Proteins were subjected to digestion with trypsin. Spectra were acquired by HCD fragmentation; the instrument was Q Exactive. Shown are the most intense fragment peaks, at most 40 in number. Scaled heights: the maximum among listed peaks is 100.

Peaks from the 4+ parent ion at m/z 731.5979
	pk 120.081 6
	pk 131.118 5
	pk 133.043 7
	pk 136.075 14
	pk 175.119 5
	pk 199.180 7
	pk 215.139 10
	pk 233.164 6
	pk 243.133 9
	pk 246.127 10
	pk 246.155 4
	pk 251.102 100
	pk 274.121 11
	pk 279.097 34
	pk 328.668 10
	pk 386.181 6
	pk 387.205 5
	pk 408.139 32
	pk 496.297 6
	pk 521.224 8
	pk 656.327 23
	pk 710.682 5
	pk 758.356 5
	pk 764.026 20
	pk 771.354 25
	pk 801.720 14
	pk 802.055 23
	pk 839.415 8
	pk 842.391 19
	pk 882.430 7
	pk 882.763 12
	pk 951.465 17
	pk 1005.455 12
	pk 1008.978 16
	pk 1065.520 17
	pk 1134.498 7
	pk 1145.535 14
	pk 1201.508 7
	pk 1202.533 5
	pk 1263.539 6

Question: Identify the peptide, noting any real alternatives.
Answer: DYELLC(cam)LDGTRKPVEEYAN(deam)C(cam)HLAR
Assignment confidence: 99%
Could also be: none

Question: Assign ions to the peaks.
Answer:
175.119  y1
246.155  y2
496.297  y4
656.327  y5
328.668  y5++
771.354  y6
386.181  y6++
842.391  y7
1005.455  y8
1134.498  y9
1263.539  y10
951.465  y16++
1008.978  y17++
1065.520  y18++
710.682  y18+++
1145.535  y19++
764.026  y19+++
801.720  y20+++
839.415  y21+++
882.430  y22+++
279.097  b2
408.139  b3
521.224  b4
251.102  a2
215.139  EL-CO internal
243.133  EL internal
246.127  LC(cam)-CO internal
274.121  LC(cam) internal
387.205  LLC(cam) internal
133.043  immonium C(cam)
136.075  immonium Y
802.055  y20+++ isotope
882.763  y22+++ isotope